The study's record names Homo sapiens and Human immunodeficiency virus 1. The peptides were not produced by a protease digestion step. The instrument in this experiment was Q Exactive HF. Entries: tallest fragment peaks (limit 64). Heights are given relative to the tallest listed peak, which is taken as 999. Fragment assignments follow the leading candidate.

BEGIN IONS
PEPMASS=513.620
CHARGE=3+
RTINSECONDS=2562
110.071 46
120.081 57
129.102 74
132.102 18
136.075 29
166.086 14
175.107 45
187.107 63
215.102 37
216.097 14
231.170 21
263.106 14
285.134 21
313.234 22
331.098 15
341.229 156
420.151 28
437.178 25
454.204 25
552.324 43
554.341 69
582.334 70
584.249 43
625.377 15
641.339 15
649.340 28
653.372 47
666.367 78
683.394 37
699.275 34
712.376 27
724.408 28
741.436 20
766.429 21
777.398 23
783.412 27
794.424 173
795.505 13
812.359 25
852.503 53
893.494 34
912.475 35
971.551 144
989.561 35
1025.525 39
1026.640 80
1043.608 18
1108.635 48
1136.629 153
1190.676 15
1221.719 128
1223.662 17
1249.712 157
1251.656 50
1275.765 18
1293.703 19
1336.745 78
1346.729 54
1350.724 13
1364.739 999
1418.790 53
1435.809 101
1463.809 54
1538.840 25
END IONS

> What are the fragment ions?
175.11  y2 +VG
582.33  b6
653.37  b7 +A
724.41  b8 +A
852.50  b9 +K
989.56  b10 +H
1136.63  b11 +F
1249.71  b12 +I
1364.74  b13 +D
1463.81  b14 +V
971.55  b10-H2O
1346.73  b13-H2O
554.34  a6
625.38  a7
1108.64  a11
1221.72  a12
1336.75  a13
1435.81  a14
1538.84  precursor
187.11  int. DV-CO
215.10  int. DV
285.13  int. HF
110.07  imm(H)
120.08  imm(F)

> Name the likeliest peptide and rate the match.
  APRSGLAAKHFIDVG, 99%

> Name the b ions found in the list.
b6, b7, b8, b9, b10, b11, b12, b13 and b14.

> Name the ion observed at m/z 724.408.
Peak at m/z 724.408, assigned b8: the first 8 residues (APRSGLAA), charge 1+.

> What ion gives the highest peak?
For m/z 1364.739, the assignment is b13: the first 13 residues (APRSGLAAKHFID), charge 1+.